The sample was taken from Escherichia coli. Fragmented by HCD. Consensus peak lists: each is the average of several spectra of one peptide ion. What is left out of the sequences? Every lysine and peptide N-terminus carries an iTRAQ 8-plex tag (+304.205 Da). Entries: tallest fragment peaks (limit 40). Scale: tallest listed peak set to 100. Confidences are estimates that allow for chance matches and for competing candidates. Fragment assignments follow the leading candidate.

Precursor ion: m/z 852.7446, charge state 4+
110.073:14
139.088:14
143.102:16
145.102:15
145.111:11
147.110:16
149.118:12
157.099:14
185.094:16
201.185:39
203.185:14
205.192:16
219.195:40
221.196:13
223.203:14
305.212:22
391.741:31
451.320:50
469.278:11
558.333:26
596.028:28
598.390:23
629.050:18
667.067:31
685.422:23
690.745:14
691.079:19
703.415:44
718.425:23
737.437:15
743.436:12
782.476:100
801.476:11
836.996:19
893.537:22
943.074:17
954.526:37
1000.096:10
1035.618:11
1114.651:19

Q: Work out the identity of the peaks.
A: y1 451.320; y2 598.390; y3 685.422; y4 782.476; y4 2+ 391.741; y6 954.526; b7 2+ 703.415; b7 3+ 469.278; b9 2+ 801.476; b10 2+ 836.996; b10 3+ 558.333; b11 2+ 893.537; b11 3+ 596.028; b12 2+ 943.074; b12 3+ 629.050; b14 2+ 1000.096; b14 3+ 667.067; b15 2+ 1035.618; b15 3+ 690.745; b17 2+ 1114.651; b17 3+ 743.436; int VG 157.099; int PS 185.094; imm. H 110.073; cleaved tag 305.212; b15 3+ isotope 691.079

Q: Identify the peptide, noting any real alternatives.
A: FQQAGHKPVALVGGATGLIGDPSFK - near certain, 99%

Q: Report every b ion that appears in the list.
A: b7, b9, b10, b11, b12, b14, b15 and b17.

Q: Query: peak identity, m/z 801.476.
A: m/z 801.476 is identified as b9 2+, representing the first 9 residues (FQQAGHKPV), charge 2+.

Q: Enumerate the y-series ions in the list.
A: y1, y2, y3, y4 and y6.